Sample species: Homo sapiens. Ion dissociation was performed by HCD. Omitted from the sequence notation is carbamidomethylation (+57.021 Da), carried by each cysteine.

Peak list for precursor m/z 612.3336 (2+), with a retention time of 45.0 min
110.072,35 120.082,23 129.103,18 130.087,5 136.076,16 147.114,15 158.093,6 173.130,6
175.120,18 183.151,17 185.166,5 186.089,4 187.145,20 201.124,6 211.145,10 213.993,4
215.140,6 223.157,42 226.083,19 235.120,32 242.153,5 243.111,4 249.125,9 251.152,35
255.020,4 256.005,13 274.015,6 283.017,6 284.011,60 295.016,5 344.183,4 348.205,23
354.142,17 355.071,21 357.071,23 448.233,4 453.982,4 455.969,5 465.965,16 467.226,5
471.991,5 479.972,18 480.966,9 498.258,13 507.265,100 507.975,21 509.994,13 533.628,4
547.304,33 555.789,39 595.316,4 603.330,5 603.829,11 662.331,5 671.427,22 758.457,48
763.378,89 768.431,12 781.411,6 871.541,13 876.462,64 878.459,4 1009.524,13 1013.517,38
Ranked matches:
1. LPHITDVSWR 0.99
Mods: none | Chemical formula: C56H86N16O15 | Monoisotopic mass: 1222.6459 Da | Protein match: COMM domain-containing protein 3 (COMMD3, Q9UBI1) | Residues: 122-131 | Taxon: Homo sapiens | Measured neutral mass: 1222.653 Da | Order taken from the database: S8-W9
Fragment ions:
mz,ion
110.072,immonium H
158.093,y1-NH3
175.120,y1
183.151,a2
187.145,int(IT-CO)
211.145,b2
215.140,int(IT)
223.157,int(HI-CO)
235.120,int(PH)
251.152,int(HI)
348.205,b3
448.233,y3
467.226,int(HITD)
498.258,y8-H2O++
507.265,y8++
547.304,y4
555.789,y9++
603.330,prec-H2O++
662.331,y5
763.378,y6
876.462,y7
1013.517,y8